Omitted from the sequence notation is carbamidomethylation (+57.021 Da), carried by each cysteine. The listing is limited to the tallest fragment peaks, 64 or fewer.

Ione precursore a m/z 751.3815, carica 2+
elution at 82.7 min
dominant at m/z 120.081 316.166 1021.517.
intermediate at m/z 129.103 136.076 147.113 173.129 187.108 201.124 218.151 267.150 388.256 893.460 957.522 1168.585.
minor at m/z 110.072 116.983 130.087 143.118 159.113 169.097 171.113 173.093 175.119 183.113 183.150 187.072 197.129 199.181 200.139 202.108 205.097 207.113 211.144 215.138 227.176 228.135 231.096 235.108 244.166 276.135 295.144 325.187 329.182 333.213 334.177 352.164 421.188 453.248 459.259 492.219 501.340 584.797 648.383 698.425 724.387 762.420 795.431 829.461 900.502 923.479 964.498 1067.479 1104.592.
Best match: VSFFGAMNM(+15.99)LGLAK
How sure: 0.98
Calculated mass: 1500.7469 Da
Source protein: UDP-glucuronic acid decarboxylase 1 (Esi_0915_0001, D7G8T6)
Protein positions: 18-31
Species: Ectocarpus siliculosus
Precursor neutral mass: 1500.748 Da
Peak assignments: 120.081 is Imm-F | 316.166 is b3-H2O | 1021.517 is y10 | 267.150 is FF-CO internal | 957.522 is y10-CH4SO | 187.108 is b2 | 129.103 is y1-H2O | 147.113 is y1 | 218.151 is y2 | 388.256 is y4 | 201.124 is y2-NH3 | 893.460 is y8 | 1168.585 is y11 | 762.420 is y7 | 159.113 is a2 | 235.108 is SF internal | 334.177 is b3 | 964.498 is y9 | 207.113 is SF-CO internal | 1104.592 is y11-CH4SO | 829.461 is y8-CH4SO | 276.135 is FGA internal | 295.144 is FF internal | 501.340 is y5 | 169.097 is b2-H2O | 130.087 is y1-NH3 | 584.797 is y11 2+ | 352.164 is FFG internal | 205.097 is FG internal | 698.425 is y7-CH4SO | 900.502 is y9-CH4SO | 200.139 is y2-H2O | 171.113 is LG internal | 143.118 is LG-CO internal
Likely co-fragmented peptide: SLQVELTELSTEQADYISVK (3+), giving 329.182 is b3 | 333.213 is y3 | 724.387 is y6 | 795.431 is y7 | 923.479 is y8

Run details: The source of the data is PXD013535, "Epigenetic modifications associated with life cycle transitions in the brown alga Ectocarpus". The sample was prepared from Ectocarpus siliculosus. The sample: strain: Ec32; material: histones from isolated nuclei; extract: acid-extracted histones, SDS-PAGE gel band, protease digest. Protein cleavage by trypsin. Instrument: Q Exactive HF-X (fragmentation by HCD).